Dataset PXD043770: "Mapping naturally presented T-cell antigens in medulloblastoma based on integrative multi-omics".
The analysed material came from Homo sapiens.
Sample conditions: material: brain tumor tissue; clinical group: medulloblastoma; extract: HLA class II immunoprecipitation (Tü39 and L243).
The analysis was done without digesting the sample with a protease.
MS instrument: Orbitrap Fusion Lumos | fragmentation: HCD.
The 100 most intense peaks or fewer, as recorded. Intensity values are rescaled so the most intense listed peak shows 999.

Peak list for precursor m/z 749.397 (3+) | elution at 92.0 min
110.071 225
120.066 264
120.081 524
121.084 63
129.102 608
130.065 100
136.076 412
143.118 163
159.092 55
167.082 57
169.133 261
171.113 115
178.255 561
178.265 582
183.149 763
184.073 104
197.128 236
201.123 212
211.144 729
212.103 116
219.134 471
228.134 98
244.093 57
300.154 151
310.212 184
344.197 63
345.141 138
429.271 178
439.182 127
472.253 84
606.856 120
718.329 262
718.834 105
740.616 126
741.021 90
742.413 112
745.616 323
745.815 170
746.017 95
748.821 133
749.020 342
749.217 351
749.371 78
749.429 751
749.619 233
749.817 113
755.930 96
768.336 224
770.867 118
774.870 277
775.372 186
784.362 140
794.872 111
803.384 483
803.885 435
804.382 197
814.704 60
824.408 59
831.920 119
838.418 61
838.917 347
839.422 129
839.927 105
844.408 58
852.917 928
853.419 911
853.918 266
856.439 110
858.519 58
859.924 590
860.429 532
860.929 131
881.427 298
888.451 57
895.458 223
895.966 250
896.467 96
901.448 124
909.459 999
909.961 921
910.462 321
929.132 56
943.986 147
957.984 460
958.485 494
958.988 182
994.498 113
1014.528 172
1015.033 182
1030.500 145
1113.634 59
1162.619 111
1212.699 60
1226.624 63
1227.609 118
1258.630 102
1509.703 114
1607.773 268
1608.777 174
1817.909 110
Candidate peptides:
#1 IPPEDSEIITNMAHLGVPIVT	0.99
PTMs: none; Theoretical neutral mass: 2245.1664 Da; Cleavages seen: 9 of 20; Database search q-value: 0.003; Protein match: Syntaxin-binding protein 1 (STXBP1, P61764); Protein positions: 432-452; Measured neutral mass: 2245.169 Da
Identified fragments: 110.071 [imm H]; 120.066 [y1]; 183.149 [a2]; 201.123 [y2-H2O]; 211.144 [b2]; 219.134 [y2]; 310.212 [int VPI]; 429.271 [y4]; 439.182 [int PPED]; 768.336 [b7]; 774.870 [b14^2+]; 775.372 [b14^2+ isotope]; 859.924 [b16^2+]; 860.429 [b16^2+ isotope]; 860.929 [b16^2+ 2nd isotope]; 881.427 [b8]; 909.459 [b17^2+]; 909.961 [b17^2+ isotope]; 910.462 [b17^2+ 2nd isotope]; 957.984 [b18^2+]; 958.485 [b18^2+ isotope]; 958.988 [b18^2+ 2nd isotope]; 1014.528 [b19^2+]; 1015.033 [b19^2+ isotope]; 1817.909 [b17]